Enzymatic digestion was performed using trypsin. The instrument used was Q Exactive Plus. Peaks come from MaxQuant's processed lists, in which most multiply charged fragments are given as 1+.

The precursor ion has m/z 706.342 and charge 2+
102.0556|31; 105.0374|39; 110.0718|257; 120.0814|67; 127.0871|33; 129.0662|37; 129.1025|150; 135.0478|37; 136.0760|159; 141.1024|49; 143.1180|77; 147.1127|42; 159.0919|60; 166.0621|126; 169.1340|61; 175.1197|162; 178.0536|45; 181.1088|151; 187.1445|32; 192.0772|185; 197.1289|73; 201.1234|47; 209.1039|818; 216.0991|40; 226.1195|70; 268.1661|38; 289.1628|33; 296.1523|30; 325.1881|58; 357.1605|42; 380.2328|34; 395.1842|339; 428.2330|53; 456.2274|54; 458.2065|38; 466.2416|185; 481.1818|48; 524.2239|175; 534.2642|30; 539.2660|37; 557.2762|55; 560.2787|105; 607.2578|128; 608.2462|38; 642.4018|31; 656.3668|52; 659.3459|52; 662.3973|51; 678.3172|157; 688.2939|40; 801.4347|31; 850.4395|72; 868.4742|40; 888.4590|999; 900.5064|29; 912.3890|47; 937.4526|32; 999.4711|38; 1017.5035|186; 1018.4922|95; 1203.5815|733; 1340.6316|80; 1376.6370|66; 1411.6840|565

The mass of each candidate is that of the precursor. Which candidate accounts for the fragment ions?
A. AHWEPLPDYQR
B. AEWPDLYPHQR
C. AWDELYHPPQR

Option A. Matched b and y ions by option: 10 for A, 2 for B and 3 for C.

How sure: 99%
Fragment matches: E immonium = 102.06; H immonium = 110.07; Y immonium = 136.08; W immonium = 159.09; y1 = 175.12; a2 = 181.11; b2 = 209.10; b3 = 395.18; y3 = 466.24; b4 = 524.22; y5 = 678.32; y7 = 888.46; y8 = 1017.50; y9 = 1203.58; y10 = 1340.63; precursor = 1411.68